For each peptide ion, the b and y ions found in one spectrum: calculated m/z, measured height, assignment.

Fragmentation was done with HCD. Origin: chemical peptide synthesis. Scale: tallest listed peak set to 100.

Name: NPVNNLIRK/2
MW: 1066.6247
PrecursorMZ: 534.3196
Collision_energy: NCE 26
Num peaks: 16
147.113 10 y1
212.103 18 b2
303.214 9 y2
311.171 35 b3
416.298 5 y3
425.214 3 b4
428.772 23 y7^2+
461.267 13 b8^2+
477.298 100 y8^2+
529.382 6 y4
643.425 19 y5
652.341 24 b6
757.468 72 y6
856.536 23 y7
921.526 3 b8
953.589 3 y8

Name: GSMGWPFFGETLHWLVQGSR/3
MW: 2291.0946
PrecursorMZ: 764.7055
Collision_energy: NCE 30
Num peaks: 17
175.119 10 y1
319.172 3 y3
333.123 4 b4
447.231 9 y4
519.202 3 b5
546.299 5 y5
659.383 9 y6
691.862 3 y12^2+
765.397 32 y13^2+
838.931 9 y14^2+
845.463 17 y7
887.457 100 y15^2+
980.497 3 y16^2+
982.522 20 y8
1009.008 4 y17^2+
1095.606 9 y9
1382.718 3 y12

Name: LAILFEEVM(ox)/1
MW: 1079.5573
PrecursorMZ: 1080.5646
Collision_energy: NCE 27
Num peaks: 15
166.053 36 y1
185.128 14 b2
265.122 62 y2
298.213 100 b3
394.164 17 y3
411.297 54 b4
523.207 36 y4
558.365 42 b5
670.275 52 y5
687.408 53 b6
783.359 27 y6
816.450 74 b7
896.443 9 y7
915.519 32 b8
967.480 1 y8

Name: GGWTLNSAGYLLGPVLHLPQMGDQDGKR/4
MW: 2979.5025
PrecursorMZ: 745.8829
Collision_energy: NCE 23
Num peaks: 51
159.092 23 y4^3+
175.119 3 y1
301.130 15 b3
359.678 1 y6^2+
360.235 3 y3
388.188 1 y7^2+
402.177 15 b4
453.709 1 y8^2+
461.226 1 y12^3+
515.261 11 b5
564.295 13 y15^3+
566.264 5 y10^2+
583.302 15 y16^3+
603.321 3 y5
620.996 9 y17^3+
622.806 2 y11^2+
629.304 3 b6
658.691 7 y18^3+
691.336 7 y12^2+
713.046 3 y19^3+
716.336 3 b7
732.053 11 y20^3+
747.878 5 y13^2+
755.732 7 y21^3+
775.369 2 y7
784.742 11 y22^3+
787.373 1 b8
797.412 1 y14^2+
822.757 24 y23^3+
844.395 1 b9
845.938 44 y15^2+
860.451 21 y24^3+
874.449 100 y16^2+
894.134 14 y25^3+
906.410 1 y8
925.502 1 b18^2+
930.991 51 y17^2+
987.533 20 y18^2+
1007.458 4 b10
1038.057 1 b20^2+
1069.065 5 y19^2+
1097.576 17 y20^2+
1120.542 4 b11
1131.521 6 y10
1133.094 5 y21^2+
1176.610 3 y22^2+
1233.626 2 b12
1233.632 2 y23^2+
1244.605 1 y11
1290.648 1 b13
1381.664 1 y12

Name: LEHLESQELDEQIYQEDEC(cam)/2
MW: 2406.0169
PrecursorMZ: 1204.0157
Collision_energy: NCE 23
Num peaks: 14
308.091 20 y2
680.219 43 y5
843.283 50 y6
956.367 20 y7
992.960 20 b16^2+
1050.474 27 b17^2+
1079.537 27 b9
1114.995 24 b18^2+
1194.564 39 b10
1213.468 20 y9
1323.606 20 b11
1451.665 49 b12
1564.749 100 b13
1727.812 50 b14

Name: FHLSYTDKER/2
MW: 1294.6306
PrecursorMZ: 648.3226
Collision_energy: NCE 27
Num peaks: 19
175.119 1 y1
285.135 24 b2
304.162 1 y2
398.219 10 b3
432.257 4 y3
485.251 1 b4
506.259 1 y8^2+
547.283 1 y4
574.788 11 y9^2+
648.314 100 b5
648.331 100 y5
749.362 1 b6
811.394 3 y6
864.389 1 b7
898.427 16 y7
992.484 1 b8
1011.511 23 y8
1121.526 1 b9
1148.569 1 y9

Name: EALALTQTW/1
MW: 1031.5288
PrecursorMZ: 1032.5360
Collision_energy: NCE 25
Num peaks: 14
201.087 7 b2
205.097 11 y1
306.145 41 y2
314.171 34 b3
385.208 100 b4
434.203 33 y3
498.292 77 b5
535.251 52 y4
599.340 63 b6
648.335 26 y5
719.372 17 y6
727.398 49 b7
828.446 75 b8
832.456 13 y7

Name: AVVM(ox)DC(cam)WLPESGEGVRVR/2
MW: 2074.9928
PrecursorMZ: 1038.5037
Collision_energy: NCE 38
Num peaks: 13
171.113 82 b2
175.119 76 y1
270.181 32 b3
274.187 13 y2
543.289 52 y10^2+
586.378 27 y5
599.831 15 y11^2+
692.870 17 y12^2+
772.886 100 y13^2+
830.399 19 y14^2+
859.474 31 y8
1085.570 96 y10
1198.654 14 y11

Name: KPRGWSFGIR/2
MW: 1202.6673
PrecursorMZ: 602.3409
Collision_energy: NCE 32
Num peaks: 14
175.119 100 y1
226.155 8 b2
382.256 20 b3
458.743 16 b8^2+
489.767 51 y8^2+
492.293 7 y4
515.285 17 b9^2+
538.293 45 y9^2+
579.325 12 y5
822.426 52 y7
859.457 14 b7
916.479 26 b8
1029.563 43 b9
1075.580 7 y9

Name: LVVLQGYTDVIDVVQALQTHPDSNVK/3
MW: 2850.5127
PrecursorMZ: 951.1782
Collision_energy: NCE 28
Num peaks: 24
147.113 7 y1
213.160 100 b2
312.228 92 b3
425.312 21 b4
447.256 8 y4
553.371 15 b5
659.336 25 y6
669.344 5 y12^2+
768.412 6 y14^2+
796.395 14 y7
825.926 11 y15^2+
882.468 15 y16^2+
897.442 10 y8
932.002 6 y17^2+
989.516 9 y18^2+
989.530 9 b9
1025.501 11 y9
1040.039 22 y19^2+
1121.571 15 y20^2+
1150.082 59 y21^2+
1209.622 10 y11
1214.111 17 y22^2+
1270.653 14 y23^2+
1337.681 12 y12

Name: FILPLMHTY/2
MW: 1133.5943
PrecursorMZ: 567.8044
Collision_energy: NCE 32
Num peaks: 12
182.081 14 y1
261.160 100 b2
283.129 5 y2
374.244 6 b3
381.186 34 y6^2+
420.188 38 y3
437.728 5 y7^2+
551.228 16 y4
664.312 12 y5
761.365 97 y6
874.449 49 y7
987.533 3 y8